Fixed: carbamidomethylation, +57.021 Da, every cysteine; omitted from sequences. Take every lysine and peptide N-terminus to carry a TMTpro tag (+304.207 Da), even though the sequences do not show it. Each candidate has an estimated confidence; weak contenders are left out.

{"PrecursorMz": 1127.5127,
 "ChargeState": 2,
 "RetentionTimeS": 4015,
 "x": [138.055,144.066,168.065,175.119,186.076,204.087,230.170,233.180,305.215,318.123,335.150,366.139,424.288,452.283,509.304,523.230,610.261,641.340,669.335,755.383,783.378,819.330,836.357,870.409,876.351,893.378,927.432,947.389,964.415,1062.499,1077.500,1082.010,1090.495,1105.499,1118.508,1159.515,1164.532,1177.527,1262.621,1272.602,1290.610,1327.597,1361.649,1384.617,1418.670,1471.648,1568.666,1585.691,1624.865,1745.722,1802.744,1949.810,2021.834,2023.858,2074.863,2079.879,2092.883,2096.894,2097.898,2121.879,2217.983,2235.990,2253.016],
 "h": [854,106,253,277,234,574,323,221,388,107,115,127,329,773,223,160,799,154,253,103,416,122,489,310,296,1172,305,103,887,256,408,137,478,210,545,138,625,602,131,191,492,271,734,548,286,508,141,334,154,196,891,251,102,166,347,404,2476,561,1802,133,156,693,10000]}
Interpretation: FGCNSGYSLAGPESSTCR
Estimated probability: 0.99
Runners-up: none
Calculated mass: 2253.0115 Da
Precursor error: -0.3 ppm
Explained intensity: 43%
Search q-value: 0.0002
Assigned peaks: 175.119 [y1], 305.215 [whole tag], 318.123 [y2-NH3], 335.150 [y2], 424.288 [a1], 452.283 [b1], 509.304 [b2], 523.230 [y4], 610.261 [y5], 641.340 [a3], 669.335 [b3], 755.383 [a4], 783.378 [b4], 819.330 [y7-NH3], 836.357 [y7], 870.409 [b5], 876.351 [y8-NH3], 893.378 [y8], 927.432 [b6], 947.389 [y9-NH3], 964.415 [y9], 1062.499 [a7], 1077.500 [y10], 1090.495 [b7], 1118.508 [precursor-H2O^2+], 1159.515 [b8-H2O], 1164.532 [y11], 1177.527 [b8], 1262.621 [a9], 1272.602 [b9-H2O], 1290.610 [b9], 1327.597 [y12], 1361.649 [b10], 1384.617 [y13], 1418.670 [b11], 1471.648 [y14], 1568.666 [y15-NH3], 1585.691 [y15], 1745.722 [y16], 1802.744 [y17]

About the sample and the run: The sample is from Rattus norvegicus. Sample conditions: material: hippocampus; time: young adult (8 weeks old at start); tmt mix: ethanol gavage and water gavage rats; fraction: 3. The digestion used trypsin. Measurements were performed with Q Exactive HF as the instrument.